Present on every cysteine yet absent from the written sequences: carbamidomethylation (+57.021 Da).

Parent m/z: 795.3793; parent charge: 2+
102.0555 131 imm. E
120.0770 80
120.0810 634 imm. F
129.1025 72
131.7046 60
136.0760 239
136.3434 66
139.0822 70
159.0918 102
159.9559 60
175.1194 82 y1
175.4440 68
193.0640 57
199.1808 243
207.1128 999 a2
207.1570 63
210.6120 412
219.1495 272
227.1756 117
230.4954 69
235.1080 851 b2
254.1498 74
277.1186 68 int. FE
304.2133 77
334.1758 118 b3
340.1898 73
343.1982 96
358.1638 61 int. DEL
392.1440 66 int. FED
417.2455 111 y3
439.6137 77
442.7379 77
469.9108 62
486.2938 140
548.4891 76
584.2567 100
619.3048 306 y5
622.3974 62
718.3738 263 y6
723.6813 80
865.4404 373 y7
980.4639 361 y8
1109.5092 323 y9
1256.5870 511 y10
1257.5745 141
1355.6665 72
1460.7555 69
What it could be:
#1 SFVFEDFVSDELR (prob. 99%)
Mods: none; Formula: C73H104N16O24; Calculated mass: 1588.7409 Da; Error: +2.0 ppm; Backbone bonds with an ion: 9 of 12; Stretches of unproven order: S1-F2, S9-D10, E11-L12

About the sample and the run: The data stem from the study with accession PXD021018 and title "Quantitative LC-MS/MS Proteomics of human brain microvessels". Organism of origin: Homo sapiens. Conditions of this sample: material: brain microvessels; extract: tryptic peptides (FASP). enzyme=trypsin. Instrument: Q Exactive HF (fragmentation by HCD).